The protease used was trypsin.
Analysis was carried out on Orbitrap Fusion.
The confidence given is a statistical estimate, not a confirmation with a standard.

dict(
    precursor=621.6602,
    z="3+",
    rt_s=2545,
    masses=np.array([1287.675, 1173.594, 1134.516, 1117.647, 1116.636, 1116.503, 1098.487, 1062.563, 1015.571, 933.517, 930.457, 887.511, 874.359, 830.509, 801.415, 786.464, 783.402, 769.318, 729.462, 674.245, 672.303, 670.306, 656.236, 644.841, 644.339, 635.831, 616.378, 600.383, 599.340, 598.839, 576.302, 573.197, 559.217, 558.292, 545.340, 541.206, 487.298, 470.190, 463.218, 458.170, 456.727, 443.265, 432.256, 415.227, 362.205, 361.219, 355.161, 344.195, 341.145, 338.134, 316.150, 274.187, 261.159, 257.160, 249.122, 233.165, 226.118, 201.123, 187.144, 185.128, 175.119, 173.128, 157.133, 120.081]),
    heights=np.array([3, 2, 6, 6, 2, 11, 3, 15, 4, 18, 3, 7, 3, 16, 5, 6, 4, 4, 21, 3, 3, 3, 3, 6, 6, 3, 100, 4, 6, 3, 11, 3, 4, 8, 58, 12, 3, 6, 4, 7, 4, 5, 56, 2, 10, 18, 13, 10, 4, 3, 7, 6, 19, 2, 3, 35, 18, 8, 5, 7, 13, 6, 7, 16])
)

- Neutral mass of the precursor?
  First m/z − 1.00728, then × 3: 1861.959 Da.

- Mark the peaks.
  175.119 (y1) | 274.187 (y2) | 361.219 (y3) | 432.256 (y4) | 545.340 (y5) | 616.378 (y6) | 729.462 (y7) | 830.509 (y8) | 933.517 (y9) | 1062.563 (y10) | 1287.675 (y12) | 644.339 (y12(2+)) | 261.159 (b2) | 362.205 (b3) | 576.302 (b5) | 801.415 (b7) | 930.457 (b8) | 1134.516 (b10) | 257.160 (y2-17) | 415.227 (y4-17) | 1173.594 (y11-17) | 635.831 (y12-17(2+)) | 344.195 (b3-18) | 443.265 (b4-18) | 558.292 (b5-18) | 783.402 (b7-18) | 1116.503 (b10-18) | 233.165 (a2) | 157.133 (internal IA-28) | 173.128 (internal TV-28) | 185.128 (internal IA) | 201.123 (internal TV) | 226.118 (internal PQ) | 249.122 (internal FT) | 316.150 (internal TVD) | 341.145 (internal DPQ) | 355.161 (internal PQE) | 458.170 (internal PQEC) | 463.218 (internal FTVD) | 470.190 (internal DPQE) | 559.217 (internal PQECT) | 672.303 (internal PQECTI) | 120.081 (F immonium) | 644.841 (y12(2+) isotope)

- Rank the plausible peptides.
  1. LFTVDPQECTIALASVR | very high

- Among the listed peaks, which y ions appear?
  y1, y2, y3, y4, y5, y6, y7, y8, y9, y10 and y12.

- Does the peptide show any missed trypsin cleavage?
  Count: 0.